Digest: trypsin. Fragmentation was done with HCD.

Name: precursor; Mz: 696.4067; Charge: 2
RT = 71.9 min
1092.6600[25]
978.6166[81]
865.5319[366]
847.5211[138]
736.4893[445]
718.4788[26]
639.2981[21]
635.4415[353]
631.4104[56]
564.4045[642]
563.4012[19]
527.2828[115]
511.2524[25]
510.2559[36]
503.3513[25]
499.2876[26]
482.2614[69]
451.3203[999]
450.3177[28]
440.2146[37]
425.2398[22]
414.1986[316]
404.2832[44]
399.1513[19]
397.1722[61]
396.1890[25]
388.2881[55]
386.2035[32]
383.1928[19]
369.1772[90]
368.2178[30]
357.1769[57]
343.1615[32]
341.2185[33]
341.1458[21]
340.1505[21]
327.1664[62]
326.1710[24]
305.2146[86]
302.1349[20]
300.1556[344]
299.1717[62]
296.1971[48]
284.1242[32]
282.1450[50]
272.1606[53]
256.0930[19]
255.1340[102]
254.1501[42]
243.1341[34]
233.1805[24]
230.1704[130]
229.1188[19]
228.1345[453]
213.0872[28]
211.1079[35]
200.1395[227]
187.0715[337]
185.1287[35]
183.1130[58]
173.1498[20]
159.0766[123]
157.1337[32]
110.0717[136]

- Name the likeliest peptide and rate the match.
  DALNIETAIK(tmtpro) (secure, 99%)

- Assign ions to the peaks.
  157.1337 = internal-AL-CO | 159.0766 = a2 | 185.1287 = internal-AL | 187.0715 = b2 | 200.1395 = internal-LN-CO | 228.1345 = internal-LN | 243.1341 = internal-IE | 272.1606 = a3 | 282.1450 = b3-H2O | 284.1242 = internal-ETA-H2O | 299.1717 = internal-ALN | 300.1556 = b3 | 302.1349 = internal-ETA | 305.2146 = cleaved tag | 341.2185 = internal-LNI | 357.1769 = internal-NIE | 386.2035 = a4 | 396.1890 = b4-H2O | 397.1722 = b4-NH3 | 414.1986 = b4 | 451.3203 = y1 | 499.2876 = a5 | 510.2559 = b5-NH3 | 527.2828 = b5 | 564.4045 = y2 | 635.4415 = y3 | 639.2981 = b6-NH3 | 718.4788 = y4-H2O | 736.4893 = y4 | 847.5211 = y5-H2O | 865.5319 = y5 | 978.6166 = y6 | 1092.6600 = y7